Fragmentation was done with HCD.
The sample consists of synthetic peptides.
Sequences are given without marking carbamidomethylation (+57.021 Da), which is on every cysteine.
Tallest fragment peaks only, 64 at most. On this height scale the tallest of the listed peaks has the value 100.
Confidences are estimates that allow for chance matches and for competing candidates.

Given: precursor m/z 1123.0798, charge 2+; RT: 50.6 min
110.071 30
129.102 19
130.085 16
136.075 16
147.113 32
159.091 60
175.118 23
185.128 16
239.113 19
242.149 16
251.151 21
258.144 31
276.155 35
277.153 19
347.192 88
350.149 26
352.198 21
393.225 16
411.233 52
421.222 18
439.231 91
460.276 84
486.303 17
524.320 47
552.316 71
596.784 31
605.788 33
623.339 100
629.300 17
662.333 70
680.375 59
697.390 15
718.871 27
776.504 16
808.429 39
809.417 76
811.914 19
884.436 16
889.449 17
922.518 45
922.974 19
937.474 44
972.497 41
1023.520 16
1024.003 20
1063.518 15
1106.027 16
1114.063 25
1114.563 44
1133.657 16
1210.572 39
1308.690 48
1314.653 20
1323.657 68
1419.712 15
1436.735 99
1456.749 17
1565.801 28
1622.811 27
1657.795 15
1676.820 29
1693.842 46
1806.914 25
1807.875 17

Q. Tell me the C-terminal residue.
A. Lysine [K].

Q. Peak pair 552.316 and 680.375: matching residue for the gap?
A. The spacing of 128.059 matches glutamine (Q), whose residue mass is 128.059.

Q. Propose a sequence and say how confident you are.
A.
1) LSTHLQQEGSELLWYLAEK - very strong

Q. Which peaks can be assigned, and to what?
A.
mz,ion
623.339,y5
1436.735,b13
439.231,b4
347.192,y3
460.276,y4
809.417,y6
552.316,b5
662.333,b12^2+
1323.657,b12
159.091,immonium W
680.375,b6
411.233,a4
1308.690,y11
524.320,a5
1693.842,y14
937.474,b8
1114.563,precursor-NH3^2+
972.497,y16^2+
808.429,b7
1210.572,b11
276.155,y2
605.788,b11^2+
147.113,y1
258.144,y2-H2O
596.784,b11-H2O^2+
110.071,immonium H
1676.820,y14-NH3
1565.801,y13
718.871,b13^2+
1622.811,b14
350.149,int WY
1806.914,y15
1114.063,precursor-H2O^2+
352.198,int THL
251.151,int HL
277.153,int YL
129.102,y1-H2O
239.113,int TH
811.914,b14^2+
421.222,b4-H2O
185.128,int LA
884.436,b15-H2O^2+
136.075,immonium Y
242.149,int LQ
130.085,y1-NH3
1419.712,b13-NH3
1063.518,b10-H2O